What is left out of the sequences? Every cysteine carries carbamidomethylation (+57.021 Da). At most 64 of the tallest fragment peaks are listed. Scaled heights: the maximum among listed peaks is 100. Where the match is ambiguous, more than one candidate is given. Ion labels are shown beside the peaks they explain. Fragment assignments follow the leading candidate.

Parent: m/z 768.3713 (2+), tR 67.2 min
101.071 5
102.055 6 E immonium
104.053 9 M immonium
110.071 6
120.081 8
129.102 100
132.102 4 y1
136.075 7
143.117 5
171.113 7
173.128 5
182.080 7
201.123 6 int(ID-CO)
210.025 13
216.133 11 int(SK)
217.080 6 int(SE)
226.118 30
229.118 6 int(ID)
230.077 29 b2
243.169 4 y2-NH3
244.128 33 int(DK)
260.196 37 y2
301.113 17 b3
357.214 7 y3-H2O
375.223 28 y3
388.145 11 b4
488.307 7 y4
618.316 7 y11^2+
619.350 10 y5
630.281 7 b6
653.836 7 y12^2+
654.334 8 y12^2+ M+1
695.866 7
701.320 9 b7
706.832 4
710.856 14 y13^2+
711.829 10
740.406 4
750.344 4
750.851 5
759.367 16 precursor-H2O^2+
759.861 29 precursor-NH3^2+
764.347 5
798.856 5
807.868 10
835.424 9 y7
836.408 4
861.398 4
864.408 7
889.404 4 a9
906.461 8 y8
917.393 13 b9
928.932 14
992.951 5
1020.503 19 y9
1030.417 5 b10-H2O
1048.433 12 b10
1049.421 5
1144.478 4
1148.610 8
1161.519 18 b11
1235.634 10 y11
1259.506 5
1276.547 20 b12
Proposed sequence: DNASKNASEMIDKL (99%)
Mods: none | Calculated mass: 1534.7297 Da | Explained intensity: 60% | Cleavages seen: 12 of 13 | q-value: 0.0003 | Source protein: ATP synthase F(1) complex subunit gamma, mitochondrial (ATP5F1C, P36542) | Precursor neutral mass: 1534.728 Da | Residues the ladder does not order: S8-E9

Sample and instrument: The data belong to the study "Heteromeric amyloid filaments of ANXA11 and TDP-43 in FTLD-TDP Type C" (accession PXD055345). Material from Homo sapiens was analysed. Sample details: material: prefrontal cortex, sarkosyl-insoluble filament extract; clinical group: FTLD-TDP type C; extract: sarkosyl-insoluble, chymotrypsin digest; fraction: 1. Protein cleavage by chymotrypsin. Fragmentation was carried out by HCD, with Q Exactive Plus as the instrument.